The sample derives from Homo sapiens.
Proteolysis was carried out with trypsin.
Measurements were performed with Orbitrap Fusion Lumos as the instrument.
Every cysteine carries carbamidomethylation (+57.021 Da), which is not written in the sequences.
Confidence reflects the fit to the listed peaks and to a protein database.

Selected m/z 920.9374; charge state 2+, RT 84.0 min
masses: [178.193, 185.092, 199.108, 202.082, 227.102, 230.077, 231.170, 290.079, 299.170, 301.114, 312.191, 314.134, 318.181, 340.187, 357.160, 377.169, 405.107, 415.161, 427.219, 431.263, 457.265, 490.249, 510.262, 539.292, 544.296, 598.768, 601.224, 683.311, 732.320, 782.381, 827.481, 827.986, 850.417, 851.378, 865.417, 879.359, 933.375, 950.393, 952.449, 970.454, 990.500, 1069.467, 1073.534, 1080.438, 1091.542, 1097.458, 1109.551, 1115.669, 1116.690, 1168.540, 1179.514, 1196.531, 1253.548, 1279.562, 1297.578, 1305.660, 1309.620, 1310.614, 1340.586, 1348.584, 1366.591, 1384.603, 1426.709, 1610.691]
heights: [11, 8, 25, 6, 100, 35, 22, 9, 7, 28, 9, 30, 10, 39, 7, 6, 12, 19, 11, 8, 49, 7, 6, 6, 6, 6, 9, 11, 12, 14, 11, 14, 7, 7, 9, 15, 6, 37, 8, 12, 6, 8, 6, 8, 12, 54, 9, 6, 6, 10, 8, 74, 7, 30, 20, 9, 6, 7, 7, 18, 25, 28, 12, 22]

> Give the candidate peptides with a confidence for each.
NDANPETHAFVTSPEIV, probability 0.99

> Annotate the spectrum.
y2 (231.170) | y4 (457.265) | y5 (544.296) | y13 (1426.709) | b2 (230.077) | b3 (301.114) | b4 (415.161) | b8 (879.359) | b9 (950.393) | b10 (1097.458) | b11 (1196.531) | b11^2 (598.768) | b12 (1297.578) | b13 (1384.603) | b15 (1610.691) | b9-17 (933.375) | b10-17 (1080.438) | b11-17 (1179.514) | b12-18 (1279.562) | b13-18 (1366.591) | a2 (202.082) | a10 (1069.467) | a11 (1168.540) | int(SP) (185.092) | int(PE-28) (199.108) | int(PE) (227.102) | int(SPE) (314.134) | int(AFV) (318.181) | int(PEI) (340.187) | int(SPEI) (427.219) | int(PETHAF) (683.311)

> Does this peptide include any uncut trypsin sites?
No missed sites.

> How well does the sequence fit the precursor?
We calculate m/z 920.9392, so the error is -2.0 ppm.

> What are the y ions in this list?
y2, y4, y5 and y13.

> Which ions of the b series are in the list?
b2, b3, b4, b8, b9, b10, b11, b12, b13 and b15.